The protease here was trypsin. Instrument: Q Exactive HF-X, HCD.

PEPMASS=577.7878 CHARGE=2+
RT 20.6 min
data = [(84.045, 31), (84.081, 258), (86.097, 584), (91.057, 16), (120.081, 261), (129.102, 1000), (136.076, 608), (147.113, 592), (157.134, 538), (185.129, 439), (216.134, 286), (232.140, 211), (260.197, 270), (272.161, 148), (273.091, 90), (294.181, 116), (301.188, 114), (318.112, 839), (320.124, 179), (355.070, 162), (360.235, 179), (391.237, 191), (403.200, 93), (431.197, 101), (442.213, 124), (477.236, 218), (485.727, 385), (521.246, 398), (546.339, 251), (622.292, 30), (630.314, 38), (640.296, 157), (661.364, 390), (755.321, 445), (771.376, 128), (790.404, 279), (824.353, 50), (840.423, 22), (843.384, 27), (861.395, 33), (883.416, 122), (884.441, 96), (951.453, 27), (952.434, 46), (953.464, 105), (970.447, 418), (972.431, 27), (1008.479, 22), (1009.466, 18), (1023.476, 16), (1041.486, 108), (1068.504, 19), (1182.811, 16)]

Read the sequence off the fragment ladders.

Precursor at m/z 577.7878 and 2+, hence neutral mass 1153.561 Da.

Reading from the C-terminal end, the y series starts at water plus a proton (19.018):
y1 147.113: +128.095 = K
y2 294.181: +147.068 = F
y? 640.296: +346.115 = a gap, left open
y? 755.321: +115.025 = D
y? 883.416: +128.095 = K
y? 970.447: +87.031 = S
y? 1041.486: +71.039 = A
From the final y ion to the full peptide (MH+): 113.08 = L/I

b ladder from the N-terminus, baseline proton = 1.007:
b2 185.129: +184.122 = maybe A + L/I; order not shown
b3 272.161: +87.032 = S
b? 630.314: +358.153 = a gap, left open
b? 861.395: +231.081 = maybe C + Q; order not shown
Final b -> MH+ less water: 275.16 = maybe F + K; order not shown

The complement of y 640.296 lies 115.03 from b 630.314: D

Result: LASKDD<gap 231.081>FK, incomplete where a mass is shown. L is written for L/I.

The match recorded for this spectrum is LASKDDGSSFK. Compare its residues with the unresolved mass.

GSS weighs 231.086, for the gap of 231.081.
The peptide's calculated mass is 1153.562 Da.

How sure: firm, 99%
Identified fragments:
- immonium K-NH3, 84.081
- immonium L/I, 86.097
- immonium F, 120.081
- y1-H2O, 129.102
- y1, 147.113
- a2, 157.134
- b2, 185.129
- internal SK, 216.134
- b3, 272.161
- y2, 294.181
- b9(2+), 431.197
- y8(2+), 442.213
- y9(2+), 485.727
- y10(2+), 521.246
- b6, 630.314
- y6, 640.296
- y7, 755.321
- b9-H2O, 843.384
- b9, 861.395
- y8, 883.416
- y9-H2O, 952.434
- y9, 970.447
- y10-H2O, 1023.476
- y10, 1041.486